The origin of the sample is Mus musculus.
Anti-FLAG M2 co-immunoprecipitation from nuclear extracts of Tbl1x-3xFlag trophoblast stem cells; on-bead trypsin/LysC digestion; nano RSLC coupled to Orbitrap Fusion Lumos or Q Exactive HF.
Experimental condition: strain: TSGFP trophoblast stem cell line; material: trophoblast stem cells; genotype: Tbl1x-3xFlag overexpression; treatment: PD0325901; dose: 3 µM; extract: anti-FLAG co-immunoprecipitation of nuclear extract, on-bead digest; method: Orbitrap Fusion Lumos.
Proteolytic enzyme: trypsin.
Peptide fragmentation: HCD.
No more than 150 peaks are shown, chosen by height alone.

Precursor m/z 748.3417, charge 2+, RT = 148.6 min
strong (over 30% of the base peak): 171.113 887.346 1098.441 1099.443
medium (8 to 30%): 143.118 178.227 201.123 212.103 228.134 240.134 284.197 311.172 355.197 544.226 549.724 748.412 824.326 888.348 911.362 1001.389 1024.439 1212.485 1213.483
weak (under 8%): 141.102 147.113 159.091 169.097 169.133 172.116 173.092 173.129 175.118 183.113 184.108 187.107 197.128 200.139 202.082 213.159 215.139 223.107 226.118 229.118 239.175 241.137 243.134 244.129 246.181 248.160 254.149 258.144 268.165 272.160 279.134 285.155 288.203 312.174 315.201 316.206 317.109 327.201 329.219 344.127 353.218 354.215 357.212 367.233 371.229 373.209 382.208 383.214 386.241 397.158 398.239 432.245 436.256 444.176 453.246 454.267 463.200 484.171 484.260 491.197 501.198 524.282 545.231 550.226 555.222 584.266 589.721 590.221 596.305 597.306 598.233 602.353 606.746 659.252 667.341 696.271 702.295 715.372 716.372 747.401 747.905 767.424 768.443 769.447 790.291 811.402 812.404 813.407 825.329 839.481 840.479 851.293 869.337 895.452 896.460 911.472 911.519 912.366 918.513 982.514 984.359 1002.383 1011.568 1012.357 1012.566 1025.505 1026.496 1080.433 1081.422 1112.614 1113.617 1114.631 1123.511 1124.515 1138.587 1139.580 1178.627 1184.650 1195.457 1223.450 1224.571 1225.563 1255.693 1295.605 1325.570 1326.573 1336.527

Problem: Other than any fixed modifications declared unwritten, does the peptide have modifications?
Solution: Yes, this peptide carries methylthio (MMTS) blocking on C11.

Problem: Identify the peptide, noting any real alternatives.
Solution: AVLNPNPMDFC(+45.99)TK
Confidence: 0.99

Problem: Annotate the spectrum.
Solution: y1 = 147.113, y2 = 248.160, y3 = 397.158, y4 = 544.226, y5 = 659.252, y6 = 790.291, y7 = 887.346, y7++ = 444.176, y8 = 1001.389, y8++ = 501.198, y9 = 1098.441, y9++ = 549.724, y10 = 1212.485, y10++ = 606.746, y11 = 1325.570, b2 = 171.113, b3 = 284.197, b4 = 398.239, y7-H2O = 869.337, y8-NH3 = 984.359, y9-H2O = 1080.433, y9-NH3 = 1081.422, y10-NH3 = 1195.457, y10-NH3++ = 598.233, a2 = 143.118, int. NP-CO = 184.108, int. LN-CO = 200.139, int. NP = 212.103, int. VL = 213.159, int. LN = 228.134, int. VLN = 327.201, int. PMD = 344.127, int. PMDF = 491.197, int. PNPMD = 555.222, int. PNPMDF = 702.295, b2 isotope = 172.116, y4 isotope = 545.231, y9++ isotope = 550.226, y7 isotope = 888.348, y9 isotope = 1099.443, y10 isotope = 1213.483, y11 isotope = 1326.573

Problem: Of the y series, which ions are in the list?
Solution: y1, y2, y3, y4, y5, y6, y7, y8, y9, y10 and y11.

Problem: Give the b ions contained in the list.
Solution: b2, b3 and b4.